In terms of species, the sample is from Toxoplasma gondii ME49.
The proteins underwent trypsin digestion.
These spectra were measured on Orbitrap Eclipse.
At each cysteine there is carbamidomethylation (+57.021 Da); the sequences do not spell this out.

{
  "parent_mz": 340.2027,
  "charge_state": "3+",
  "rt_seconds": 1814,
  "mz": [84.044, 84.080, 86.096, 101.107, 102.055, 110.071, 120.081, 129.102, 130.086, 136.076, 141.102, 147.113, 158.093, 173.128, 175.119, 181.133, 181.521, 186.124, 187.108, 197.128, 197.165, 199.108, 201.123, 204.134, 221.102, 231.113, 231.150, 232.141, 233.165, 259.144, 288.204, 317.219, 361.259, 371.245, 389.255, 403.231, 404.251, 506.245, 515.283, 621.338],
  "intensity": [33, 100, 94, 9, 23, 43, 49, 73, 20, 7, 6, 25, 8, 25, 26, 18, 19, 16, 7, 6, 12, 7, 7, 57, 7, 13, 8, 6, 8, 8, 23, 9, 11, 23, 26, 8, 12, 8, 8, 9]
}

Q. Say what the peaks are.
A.
y1 +K: 147.11
y2 +G: 204.13
y3 +I: 317.22
y4 +S: 404.25
b3 +KFI: 389.26
y1-H2O: 129.10
y1-NH3: 130.09
y2-NH3: 187.11
y5-H2O: 515.28
b2-NH3: 259.14
b3-H2O: 371.25
b3-H2O²⁺: 186.12
a1: 101.11
a3: 361.26
internal SI-CO: 173.13
internal SI: 201.12
immonium E-H2O: 84.04
immonium K-NH3: 84.08
immonium L/I: 86.10
immonium E: 102.06
immonium F: 120.08

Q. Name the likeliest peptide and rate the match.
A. KFIPESIGK
Confidence in the match: 99%

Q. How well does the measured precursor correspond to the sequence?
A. By calculation the m/z is 340.2026, which means an error of +0.4 ppm.

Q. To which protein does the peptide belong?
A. Small ribosomal subunit protein eS1 (RPS3A, A0A125YZM9), residues 187 to 195.

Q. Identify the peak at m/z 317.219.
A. At m/z 317.219: y3, corresponding to the last 3 residues (IGK), charge 1+.

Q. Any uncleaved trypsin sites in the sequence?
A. It contains 1, located after K1.